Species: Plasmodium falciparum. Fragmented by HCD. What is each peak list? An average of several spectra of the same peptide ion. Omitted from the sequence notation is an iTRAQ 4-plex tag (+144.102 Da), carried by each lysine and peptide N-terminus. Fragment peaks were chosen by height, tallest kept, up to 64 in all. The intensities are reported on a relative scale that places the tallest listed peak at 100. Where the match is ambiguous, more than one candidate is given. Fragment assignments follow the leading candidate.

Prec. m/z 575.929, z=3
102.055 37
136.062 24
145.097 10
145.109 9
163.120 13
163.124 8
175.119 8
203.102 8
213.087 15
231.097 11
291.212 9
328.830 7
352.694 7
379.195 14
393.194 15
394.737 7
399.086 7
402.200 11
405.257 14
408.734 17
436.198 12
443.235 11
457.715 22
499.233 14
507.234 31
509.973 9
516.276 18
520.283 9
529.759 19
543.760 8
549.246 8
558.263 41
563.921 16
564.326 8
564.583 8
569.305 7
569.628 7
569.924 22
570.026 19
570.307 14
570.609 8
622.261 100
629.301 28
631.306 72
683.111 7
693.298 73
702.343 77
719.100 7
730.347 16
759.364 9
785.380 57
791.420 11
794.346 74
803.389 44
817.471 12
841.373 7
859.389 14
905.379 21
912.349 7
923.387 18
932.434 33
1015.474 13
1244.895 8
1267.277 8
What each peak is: {"y1": 175.119, "y3": 436.198, "y4": 507.234, "y5": 622.261, "y6": 693.298, "y7": 794.346, "y8": 923.387, "b3": 516.276, "b4": 631.306, "b5": 702.343, "b6": 803.389, "b7": 932.434, "y4-64": 443.235, "y5-64": 558.263, "y6-64": 629.301, "y7-64": 730.347, "y8-64": 859.389, "y8-18": 905.379, "b6-18": 785.380, "b8-18": 1015.474, "parent-18(3+)": 569.924, "int. TE-28": 203.102, "int. TE-18": 213.087, "int. TE": 231.097, "E immonium": 102.055, "tag ion": 145.109}
Plausible peptides: {"ELEDATETADAM(+15.99)NR": "almost certain"}
Calculated mass: 1724.7645 Da; Residues the ladder does not order: E1-E3, M12-N13